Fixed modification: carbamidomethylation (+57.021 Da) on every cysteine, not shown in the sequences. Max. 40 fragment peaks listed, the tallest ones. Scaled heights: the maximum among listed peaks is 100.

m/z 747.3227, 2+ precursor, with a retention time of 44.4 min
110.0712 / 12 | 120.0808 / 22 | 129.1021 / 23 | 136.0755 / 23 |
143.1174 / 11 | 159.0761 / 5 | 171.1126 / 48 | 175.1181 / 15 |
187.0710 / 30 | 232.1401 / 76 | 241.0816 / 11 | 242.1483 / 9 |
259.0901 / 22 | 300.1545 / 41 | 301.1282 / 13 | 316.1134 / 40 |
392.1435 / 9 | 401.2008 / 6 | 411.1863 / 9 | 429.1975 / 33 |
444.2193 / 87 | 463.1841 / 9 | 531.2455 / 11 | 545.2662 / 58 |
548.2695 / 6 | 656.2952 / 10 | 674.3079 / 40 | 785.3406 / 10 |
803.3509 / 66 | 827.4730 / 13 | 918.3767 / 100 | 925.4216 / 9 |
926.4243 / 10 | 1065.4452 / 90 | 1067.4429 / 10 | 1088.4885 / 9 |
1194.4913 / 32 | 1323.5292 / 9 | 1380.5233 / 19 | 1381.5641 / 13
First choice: LGEEFDEETPDGR
Posterior probability: 99%
Other possibilities: none in contention
PTMs: none; Theoretical neutral mass: 1492.6318 Da; Mass error: -0.6 ppm; Matched intensity: 83%; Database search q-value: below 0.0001; From protein: Fatty acid-binding protein, muscle (100120312, A0A7M7G8K8); Residues: 67-79; Taxon: Nasonia vitripennis; Neutral mass: 1492.631 Da; Residues the ladder does not order: L1-G2, P10-D11
Interpreted peaks: 120.0808 -> immonium F, 143.1174 -> a2, 159.0761 -> int GE-CO, 171.1126 -> b2, 175.1181 -> y1, 187.0710 -> int GE, 232.1401 -> y2, 241.0816 -> int EE-H2O, 259.0901 -> int EE, 300.1545 -> b3, 316.1134 -> int GEE, 392.1435 -> int EFD, 401.2008 -> a4, 411.1863 -> b4-H2O, 429.1975 -> b4, 444.2193 -> y4, 463.1841 -> int GEEF, 545.2662 -> y5, 656.2952 -> y6-H2O, 674.3079 -> y6, 785.3406 -> y7-H2O, 803.3509 -> y7, 918.3767 -> y8, 1065.4452 -> y9, 1194.4913 -> y10, 1323.5292 -> y11

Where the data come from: The sample originates from Nasonia vitripennis. Protease for the digest: trypsin. Measurements were performed with Q Exactive HF as the instrument.